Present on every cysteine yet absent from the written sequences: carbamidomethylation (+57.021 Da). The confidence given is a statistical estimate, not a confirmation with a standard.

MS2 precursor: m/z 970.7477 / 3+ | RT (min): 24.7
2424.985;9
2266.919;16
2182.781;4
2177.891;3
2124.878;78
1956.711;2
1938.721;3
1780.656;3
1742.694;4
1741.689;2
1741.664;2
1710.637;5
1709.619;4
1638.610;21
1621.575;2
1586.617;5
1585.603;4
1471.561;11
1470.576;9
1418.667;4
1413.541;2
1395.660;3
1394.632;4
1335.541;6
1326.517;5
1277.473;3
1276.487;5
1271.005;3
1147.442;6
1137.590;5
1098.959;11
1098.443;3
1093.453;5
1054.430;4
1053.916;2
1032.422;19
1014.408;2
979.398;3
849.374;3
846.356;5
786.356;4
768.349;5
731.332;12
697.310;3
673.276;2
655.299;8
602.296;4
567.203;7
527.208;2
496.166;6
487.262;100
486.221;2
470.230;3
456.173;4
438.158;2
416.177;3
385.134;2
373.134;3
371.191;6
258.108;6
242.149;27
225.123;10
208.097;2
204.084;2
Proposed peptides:
1. IQEDGTAAPATNGVN[Deamidated]GHEDGEDEDPSQR (95%)
Elemental formula: C115H176N36O53 | Monoisotopic mass: 2909.2183 Da | Intensity explained: 72% | Bond coverage: 18 of 27 | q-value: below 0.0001 | From protein: Structural maintenance of chromosomes protein (SMACR_04013, A0A8S8ZMK8) | Position in protein: 77-104 | Protein's organism: Sordaria macrospora | Stretches of unproven order: I1-Q2, G5-T6, A10-N12, G13-V14, G20-E21, P25-R28
Fragment matches: y4 = 487.262, y5 +D = 602.296, y6 +E = 731.332, y7 +D = 846.356, y9 +GE = 1032.422, y10 +D = 1147.442, y11 +E = 1276.487, y12 +H = 1413.541, y13 +G = 1470.576, y14 +N[Deamidated] = 1585.603, y16 +GV = 1741.689, y19²⁺ +ATN = 1014.408, y20 +P = 2124.878, y21²⁺ +A = 1098.443, y22 +A = 2266.919, y24 +GT = 2424.985, b2 +IQ = 242.149, b3 +E = 371.191, b4 +D = 486.221, b8 = 786.356, y4-NH3 = 470.230, y20-H2O²⁺ = 1053.916, y20-NH3²⁺ = 1054.430, y21-H2O = 2177.891, y26-NH3²⁺ = 1326.517, b2-NH3 = 225.123, b7-H2O = 697.310, b8-H2O = 768.349, internal QE = 258.108, internal QED = 373.134, y14+i = 1586.617, y16+i = 1742.694

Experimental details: The material is from Sordaria macrospora. Recorded for this sample: strain: R19027 (wild type); genotype: wild type; genome: PRJNA391581; material: mycelium; time: 7 days; medium: BMM liquid medium; method: trypsin digestion, pH 8. Proteolysis: trypsin.